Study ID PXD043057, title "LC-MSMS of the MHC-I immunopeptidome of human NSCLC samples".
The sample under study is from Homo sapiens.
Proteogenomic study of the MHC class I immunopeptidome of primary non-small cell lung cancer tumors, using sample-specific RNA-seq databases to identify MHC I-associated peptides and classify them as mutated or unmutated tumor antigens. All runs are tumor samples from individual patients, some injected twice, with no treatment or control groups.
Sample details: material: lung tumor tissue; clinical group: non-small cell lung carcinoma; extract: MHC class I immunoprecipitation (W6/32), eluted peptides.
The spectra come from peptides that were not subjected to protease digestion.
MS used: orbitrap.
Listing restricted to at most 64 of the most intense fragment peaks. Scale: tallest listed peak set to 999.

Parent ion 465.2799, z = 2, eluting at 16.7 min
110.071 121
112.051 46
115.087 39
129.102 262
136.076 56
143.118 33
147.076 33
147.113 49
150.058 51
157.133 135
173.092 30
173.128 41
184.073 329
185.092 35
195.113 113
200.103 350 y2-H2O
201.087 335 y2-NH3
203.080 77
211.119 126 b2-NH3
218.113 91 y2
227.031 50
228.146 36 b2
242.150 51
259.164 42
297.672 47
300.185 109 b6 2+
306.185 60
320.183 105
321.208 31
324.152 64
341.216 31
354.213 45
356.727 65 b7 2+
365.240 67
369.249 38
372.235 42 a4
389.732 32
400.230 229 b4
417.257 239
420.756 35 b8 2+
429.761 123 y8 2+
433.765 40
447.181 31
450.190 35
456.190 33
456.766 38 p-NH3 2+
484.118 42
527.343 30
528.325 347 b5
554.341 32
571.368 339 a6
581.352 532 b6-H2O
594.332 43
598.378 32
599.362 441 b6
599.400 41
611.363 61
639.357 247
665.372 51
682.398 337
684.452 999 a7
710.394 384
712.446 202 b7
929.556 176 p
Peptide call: ARTAKALQA
Posterior probability: 99%
Formula: C39H72N14O12; Explained intensity: 55%; Protein match: Microspherule protein 1 (MCRS1, Q96EZ8)